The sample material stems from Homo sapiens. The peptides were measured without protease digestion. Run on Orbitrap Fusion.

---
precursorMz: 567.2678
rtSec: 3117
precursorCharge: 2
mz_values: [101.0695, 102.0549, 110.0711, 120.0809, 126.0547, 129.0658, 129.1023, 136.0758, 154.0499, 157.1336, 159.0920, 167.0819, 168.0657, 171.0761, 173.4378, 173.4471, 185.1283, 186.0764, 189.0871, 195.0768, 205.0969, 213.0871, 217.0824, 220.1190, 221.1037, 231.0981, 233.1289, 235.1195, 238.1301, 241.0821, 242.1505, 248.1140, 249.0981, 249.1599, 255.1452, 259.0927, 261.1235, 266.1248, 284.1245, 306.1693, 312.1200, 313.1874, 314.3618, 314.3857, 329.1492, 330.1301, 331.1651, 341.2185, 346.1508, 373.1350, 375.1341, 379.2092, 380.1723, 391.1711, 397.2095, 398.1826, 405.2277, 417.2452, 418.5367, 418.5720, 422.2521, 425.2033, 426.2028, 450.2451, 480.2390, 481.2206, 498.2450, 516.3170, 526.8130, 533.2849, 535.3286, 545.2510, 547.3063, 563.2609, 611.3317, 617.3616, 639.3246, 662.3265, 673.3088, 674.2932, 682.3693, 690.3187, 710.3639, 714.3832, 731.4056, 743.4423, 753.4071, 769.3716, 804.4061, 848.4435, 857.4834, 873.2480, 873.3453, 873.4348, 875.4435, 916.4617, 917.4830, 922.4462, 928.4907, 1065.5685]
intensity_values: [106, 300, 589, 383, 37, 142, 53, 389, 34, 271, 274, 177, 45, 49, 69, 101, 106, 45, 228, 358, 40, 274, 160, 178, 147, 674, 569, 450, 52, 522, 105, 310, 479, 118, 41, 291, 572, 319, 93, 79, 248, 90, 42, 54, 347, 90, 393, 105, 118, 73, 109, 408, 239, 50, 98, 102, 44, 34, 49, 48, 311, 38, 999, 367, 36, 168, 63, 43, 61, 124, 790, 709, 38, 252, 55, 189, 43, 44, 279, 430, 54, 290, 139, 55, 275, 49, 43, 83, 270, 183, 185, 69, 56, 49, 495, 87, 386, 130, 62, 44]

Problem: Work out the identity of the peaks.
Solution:
- y_2, 329.1492
- y_3, 426.2028
- y_4, 563.2609
- y_6, 804.4061
- y_7, 875.4435
- b_2, 259.0927
- b_3, 330.1301
- y_4-H2O, 545.2510
- y_5-NH3, 674.2932
- b_2-H2O, 241.0821
- b_3-H2O, 312.1200
- b_4-H2O, 425.2033
- b_6-H2O, 690.3187
- a_1, 102.0549
- a_2, 231.0981
- int ALQ, 313.1874
- int LQH, 379.2092
- int HPY, 398.1826
- int ALQH, 450.2451
- imm. Q, 101.0695
- imm. H, 110.0711
- imm. F, 120.0809
- imm. Y, 136.0758

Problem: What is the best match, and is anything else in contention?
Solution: EEALQHPYF - confident
Likely also present: SEWNTVERL [z=2] - b_2 217.0824, y_3 417.2452, y_4 516.3170, y_5 617.3616, y_6 731.4056, y_7 917.4830